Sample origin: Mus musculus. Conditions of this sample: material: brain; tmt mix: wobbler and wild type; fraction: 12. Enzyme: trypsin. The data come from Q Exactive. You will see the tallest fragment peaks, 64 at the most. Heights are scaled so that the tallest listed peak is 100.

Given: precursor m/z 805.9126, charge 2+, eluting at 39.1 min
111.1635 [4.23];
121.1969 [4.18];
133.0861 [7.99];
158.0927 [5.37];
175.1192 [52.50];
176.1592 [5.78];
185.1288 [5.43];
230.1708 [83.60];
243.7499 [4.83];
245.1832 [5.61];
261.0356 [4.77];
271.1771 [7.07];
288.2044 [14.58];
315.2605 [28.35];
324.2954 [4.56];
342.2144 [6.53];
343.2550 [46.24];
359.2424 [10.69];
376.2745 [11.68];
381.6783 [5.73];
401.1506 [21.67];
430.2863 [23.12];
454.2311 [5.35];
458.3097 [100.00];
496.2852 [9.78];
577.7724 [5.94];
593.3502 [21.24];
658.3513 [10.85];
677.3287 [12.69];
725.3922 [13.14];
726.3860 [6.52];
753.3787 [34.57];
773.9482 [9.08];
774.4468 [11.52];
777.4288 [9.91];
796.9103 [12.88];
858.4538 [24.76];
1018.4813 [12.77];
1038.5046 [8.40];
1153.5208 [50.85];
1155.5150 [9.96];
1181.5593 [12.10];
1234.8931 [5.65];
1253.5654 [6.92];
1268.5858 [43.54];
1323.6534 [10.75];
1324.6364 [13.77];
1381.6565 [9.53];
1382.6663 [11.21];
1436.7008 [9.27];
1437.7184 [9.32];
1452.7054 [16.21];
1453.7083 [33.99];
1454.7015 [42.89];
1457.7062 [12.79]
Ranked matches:
1) (tmt)-LSYC(cam)PGMDVALR	very high
Formula: C67[13C]4H116N17[15N]O20S2; Intensity explained: 68%; Protein: Sodium/potassium-transporting ATPase subunit alpha-3 (Atp1a3, Q6PIC6); Peptide ends: one end was not made by the enzyme; Residues the ladder does not order: P5-M7
Peak identities: {"175.12": "y1", "288.20": "y2", "359.24": "y3", "458.31": "y4", "858.45": "y8", "1018.48": "y9", "1181.56": "y10", "1268.59": "y11", "343.26": "b1", "430.29": "b2", "593.35": "b3", "753.38": "b4", "1038.50": "b7", "1153.52": "b8", "1323.65": "b10", "1436.70": "b11", "158.09": "y1-NH3", "271.18": "y2-NH3", "342.21": "y3-NH3", "315.26": "a1", "725.39": "a4", "796.91": "precursor-H2O^2", "185.13": "int. AL", "401.15": "int. PGMD", "230.17": "cleaved tag"}